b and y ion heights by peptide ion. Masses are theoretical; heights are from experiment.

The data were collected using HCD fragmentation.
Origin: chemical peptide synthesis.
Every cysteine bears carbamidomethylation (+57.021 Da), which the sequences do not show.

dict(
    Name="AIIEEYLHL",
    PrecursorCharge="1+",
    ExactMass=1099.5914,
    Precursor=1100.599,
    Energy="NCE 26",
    masses=[269.161, 382.245, 545.308, 556.298, 674.351, 719.361, 803.393, 832.445, 916.477, 969.504],
    heights=[66, 25, 22, 29, 36, 80, 17, 49, 19, 100],
    ion=["y2", "y3", "y4", "b5", "y5", "b6", "y6", "b7", "y7", "b8"]
)

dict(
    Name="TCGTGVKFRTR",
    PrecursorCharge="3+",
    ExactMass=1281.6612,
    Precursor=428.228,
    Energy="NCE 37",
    masses=[175.119, 262.086, 276.167, 290.172, 319.107, 354.219, 403.753, 432.268, 482.788, 511.299, 579.336, 591.314, 707.431, 863.521, 1007.509],
    heights=[26, 8, 9, 3, 4, 12, 8, 37, 25, 100, 8, 36, 10, 2, 2],
    ion=["y1", "b2", "y2", "y4²⁺", "b3", "y5²⁺", "y6²⁺", "y3", "y8²⁺", "y9²⁺", "y4", "y10²⁺", "y5", "y7", "b9"]
)

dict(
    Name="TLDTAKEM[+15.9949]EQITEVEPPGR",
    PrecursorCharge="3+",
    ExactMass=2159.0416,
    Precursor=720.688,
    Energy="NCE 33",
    masses=[175.119, 213.627, 215.139, 329.193, 330.166, 426.246, 431.214, 518.237, 555.289, 582.266, 654.357, 759.388, 783.400, 884.447, 915.949, 997.531, 1035.466, 1163.525],
    heights=[10, 9, 23, 4, 8, 100, 2, 2, 25, 8, 28, 4, 20, 45, 3, 14, 7, 7],
    ion=["y1", "y4²⁺", "b2", "y3", "b3", "y4", "b4", "b9²⁺", "y5", "b10²⁺", "y6", "b7", "y7", "y8", "y16²⁺", "y9", "b9", "b10"]
)

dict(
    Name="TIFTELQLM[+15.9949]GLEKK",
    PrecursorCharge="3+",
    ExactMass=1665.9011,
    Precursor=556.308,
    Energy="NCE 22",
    masses=[215.139, 602.834, 653.358, 726.892, 783.434],
    heights=[17, 2, 8, 100, 1],
    ion=["b2", "y10²⁺", "y11²⁺", "y12²⁺", "y13²⁺"]
)

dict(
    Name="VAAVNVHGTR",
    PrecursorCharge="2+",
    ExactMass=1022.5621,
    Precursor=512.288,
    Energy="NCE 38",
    masses=[171.113, 175.119, 242.150, 333.188, 470.247, 569.315, 683.358, 782.427, 853.464, 924.501],
    heights=[87, 60, 42, 43, 63, 35, 100, 33, 67, 37],
    ion=["b2", "y1", "b3", "y3", "y4", "y5", "y6", "y7", "y8", "y9"]
)

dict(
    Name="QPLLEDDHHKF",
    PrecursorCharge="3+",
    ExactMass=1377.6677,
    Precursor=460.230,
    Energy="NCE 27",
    masses=[166.086, 284.653, 294.181, 342.167, 399.680, 431.240, 464.201, 520.743, 577.285, 607.302, 625.812, 683.326, 696.356, 798.353, 927.396, 1040.480],
    heights=[65, 26, 35, 28, 20, 20, 65, 100, 61, 37, 7, 7, 2, 17, 17, 4],
    ion=["y1", "y4²⁺", "y2", "y5²⁺", "y6²⁺", "y3", "y7²⁺", "y8²⁺", "y9²⁺", "b10²⁺", "y10²⁺", "y5", "b6", "y6", "y7", "y8"]
)

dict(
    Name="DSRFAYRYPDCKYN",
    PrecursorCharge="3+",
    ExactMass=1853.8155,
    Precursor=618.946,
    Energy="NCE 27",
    masses=[133.061, 296.124, 584.250, 636.294, 716.309, 780.357, 861.888],
    heights=[25, 25, 12, 88, 38, 100, 25],
    ion=["y1", "y2", "y4", "b10²⁺", "b11²⁺", "b12²⁺", "b13²⁺"]
)

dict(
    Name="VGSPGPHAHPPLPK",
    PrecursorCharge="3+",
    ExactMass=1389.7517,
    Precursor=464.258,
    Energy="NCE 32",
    masses=[147.113, 157.097, 244.129, 244.166, 276.181, 357.250, 398.203, 448.759, 454.302, 497.285, 525.796, 551.355, 574.322, 617.838, 646.349, 759.451, 896.510, 1050.584],
    heights=[24, 51, 13, 100, 25, 7, 6, 8, 12, 21, 16, 68, 68, 12, 23, 9, 5, 9],
    ion=["y1", "b2", "b3", "y2", "y5²⁺", "y3", "b5", "y8²⁺", "y4", "y9²⁺", "y10²⁺", "y5", "y11²⁺", "y12²⁺", "y13²⁺", "y7", "y8", "y10"]
)

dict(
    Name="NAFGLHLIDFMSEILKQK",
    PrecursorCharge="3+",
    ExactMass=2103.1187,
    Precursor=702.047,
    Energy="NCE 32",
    masses=[147.113, 186.087, 258.679, 275.171, 315.221, 320.664, 333.156, 377.206, 379.742, 390.177, 403.266, 423.258, 488.778, 491.261, 503.261, 516.350, 562.313, 564.795, 619.826, 629.434, 630.316, 676.368, 732.910, 738.353, 753.404, 758.477, 801.440, 845.509, 857.982, 866.488, 886.492, 915.485, 960.027, 976.550, 979.514, 981.515, 995.545, 1123.618, 1128.584, 1238.645, 1259.624, 1351.729, 1464.813, 1475.699],
    heights=[17, 71, 1, 37, 10, 1, 34, 1, 3, 10, 49, 26, 12, 10, 4, 62, 13, 5, 4, 47, 2, 9, 11, 2, 21, 29, 44, 100, 10, 12, 35, 4, 48, 23, 1, 45, 9, 13, 33, 26, 4, 16, 6, 2],
    ion=["y1", "b2", "y4²⁺", "y2", "y5²⁺", "b6²⁺", "b3", "b7²⁺", "y6²⁺", "b4", "y3", "y7²⁺", "y8²⁺", "b9²⁺", "b5", "y4", "y9²⁺", "b10²⁺", "y10²⁺", "y5", "b11²⁺", "y11²⁺", "y12²⁺", "b13²⁺", "b7", "y6", "y13²⁺", "y7", "y14²⁺", "b8", "y15²⁺", "b16²⁺", "y16²⁺", "y8", "b17²⁺", "b9", "y17²⁺", "y9", "b10", "y10", "b11", "y11", "y12", "b13"]
)

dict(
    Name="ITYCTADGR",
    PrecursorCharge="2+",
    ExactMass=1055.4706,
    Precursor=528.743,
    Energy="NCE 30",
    masses=[175.119, 215.139, 232.140, 340.145, 347.167, 418.204, 421.677, 519.252, 679.283, 842.346, 943.394],
    heights=[2, 29, 29, 8, 5, 13, 20, 52, 66, 100, 47],
    ion=["y1", "b2", "y2", "y6²⁺", "y3", "y4", "y7²⁺", "y5", "y6", "y7", "y8"]
)

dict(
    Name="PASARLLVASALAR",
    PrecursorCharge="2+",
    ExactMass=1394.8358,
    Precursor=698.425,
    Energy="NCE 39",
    masses=[169.097, 175.119, 246.156, 256.129, 327.166, 355.221, 359.240, 404.756, 430.277, 440.274, 483.267, 483.790, 517.309, 519.309, 535.346, 570.864, 588.346, 596.352, 614.380, 649.899, 687.415, 709.436, 800.499, 808.504, 879.541, 913.583, 966.573, 1037.610, 1150.694, 1221.731],
    heights=[31, 100, 8, 20, 6, 7, 4, 9, 5, 9, 15, 13, 10, 2, 5, 7, 26, 4, 7, 5, 30, 9, 36, 8, 8, 36, 10, 28, 10, 9],
    ion=["b2", "y1", "y2", "b3", "b4", "b7²⁺", "y3", "b8²⁺", "y4", "b9²⁺", "b5", "b10²⁺", "y5", "b11²⁺", "y10²⁺", "y11²⁺", "y6", "b6", "y12²⁺", "y13²⁺", "y7", "b7", "y8", "b8", "b9", "y9", "b10", "b11", "b12", "b13"]
)

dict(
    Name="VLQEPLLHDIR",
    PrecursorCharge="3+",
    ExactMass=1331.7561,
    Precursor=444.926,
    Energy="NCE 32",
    masses=[175.119, 213.160, 270.648, 288.203, 327.190, 341.218, 383.732, 403.230, 432.259, 540.289, 653.373, 766.457, 863.510, 992.552],
    heights=[11, 12, 10, 100, 7, 2, 6, 16, 30, 38, 29, 12, 63, 7],
    ion=["y1", "b2", "y4²⁺", "y2", "y5²⁺", "b3", "y6²⁺", "y3", "y7²⁺", "y4", "y5", "y6", "y7", "y8"]
)